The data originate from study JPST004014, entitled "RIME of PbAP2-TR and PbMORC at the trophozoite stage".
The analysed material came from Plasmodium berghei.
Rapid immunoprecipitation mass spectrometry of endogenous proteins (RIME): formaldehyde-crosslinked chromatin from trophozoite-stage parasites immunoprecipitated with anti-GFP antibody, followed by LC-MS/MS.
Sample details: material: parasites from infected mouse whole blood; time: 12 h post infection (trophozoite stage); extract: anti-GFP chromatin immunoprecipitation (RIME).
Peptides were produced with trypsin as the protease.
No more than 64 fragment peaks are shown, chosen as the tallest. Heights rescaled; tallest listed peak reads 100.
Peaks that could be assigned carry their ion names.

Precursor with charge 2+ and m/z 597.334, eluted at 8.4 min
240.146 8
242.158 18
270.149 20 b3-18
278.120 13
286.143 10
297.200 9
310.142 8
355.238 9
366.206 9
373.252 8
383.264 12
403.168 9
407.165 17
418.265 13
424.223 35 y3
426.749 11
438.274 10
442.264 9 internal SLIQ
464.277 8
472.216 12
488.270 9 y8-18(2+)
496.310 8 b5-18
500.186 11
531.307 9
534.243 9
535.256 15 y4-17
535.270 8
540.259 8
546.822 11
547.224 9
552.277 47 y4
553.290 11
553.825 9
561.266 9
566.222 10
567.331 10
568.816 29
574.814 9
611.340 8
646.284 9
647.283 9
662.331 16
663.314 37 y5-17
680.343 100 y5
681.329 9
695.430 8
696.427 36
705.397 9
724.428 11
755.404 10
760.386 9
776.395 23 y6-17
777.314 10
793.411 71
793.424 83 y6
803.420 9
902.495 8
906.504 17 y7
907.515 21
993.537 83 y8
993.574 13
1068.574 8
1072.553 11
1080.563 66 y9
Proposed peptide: LSSLIQQYNK
Confidence: high, 99%
PTMs: none; Formula: C53H88N14O17; Cleavages seen: 7 of 9; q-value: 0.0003; Observed mass: 1192.653 Da; Residues whose order the peaks leave open: Y8-K10